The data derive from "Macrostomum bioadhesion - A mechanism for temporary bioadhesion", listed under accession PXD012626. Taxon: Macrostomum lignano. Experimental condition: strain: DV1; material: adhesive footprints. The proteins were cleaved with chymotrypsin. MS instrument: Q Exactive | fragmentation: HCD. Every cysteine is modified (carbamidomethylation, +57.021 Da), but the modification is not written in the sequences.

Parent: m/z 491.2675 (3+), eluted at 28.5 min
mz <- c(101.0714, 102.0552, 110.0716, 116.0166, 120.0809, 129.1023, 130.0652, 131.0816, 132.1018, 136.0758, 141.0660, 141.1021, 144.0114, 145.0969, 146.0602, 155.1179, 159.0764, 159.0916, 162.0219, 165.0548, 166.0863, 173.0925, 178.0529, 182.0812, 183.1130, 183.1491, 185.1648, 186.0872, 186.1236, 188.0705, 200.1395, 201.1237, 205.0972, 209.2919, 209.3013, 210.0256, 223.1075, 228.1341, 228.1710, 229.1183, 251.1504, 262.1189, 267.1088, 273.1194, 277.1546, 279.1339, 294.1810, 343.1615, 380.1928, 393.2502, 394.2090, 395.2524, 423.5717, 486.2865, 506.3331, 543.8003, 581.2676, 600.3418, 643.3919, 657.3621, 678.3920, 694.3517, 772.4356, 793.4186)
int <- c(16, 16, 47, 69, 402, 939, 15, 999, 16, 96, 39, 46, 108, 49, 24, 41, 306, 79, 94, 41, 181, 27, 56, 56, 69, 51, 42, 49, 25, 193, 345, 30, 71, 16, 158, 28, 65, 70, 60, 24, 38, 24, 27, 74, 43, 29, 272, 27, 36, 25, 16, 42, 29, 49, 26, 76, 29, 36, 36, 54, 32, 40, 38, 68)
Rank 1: SANIDAKEHLVKF
Confidence: confident, 99%
Matched intensity: 55%
Bond coverage: 10 of 12
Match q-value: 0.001
Neutral mass: 1470.781 Da
Peak identities: [(102.06, "E immonium"), (110.07, "H immonium"), (120.08, "F immonium"), (131.08, "a2+"), (141.07, "b2-H2O+"), (159.08, "b2+"), (166.09, "y1+"), (186.09, "internal-AN"), (200.14, "internal-AK"), (201.12, "internal-ID-CO"), (228.13, "internal-NI"), (228.17, "internal-VK"), (229.12, "internal-ID"), (251.15, "internal-HL"), (267.11, "internal-EH"), (273.12, "b3+"), (277.15, "y2-NH3+"), (294.18, "y2+"), (343.16, "internal-NID"), (380.19, "internal-EHL"), (393.25, "y3+"), (486.29, "y8++"), (506.33, "y4+"), (543.80, "y9++"), (600.34, "y10++"), (643.39, "y5+"), (657.36, "y11++"), (772.44, "y6+")]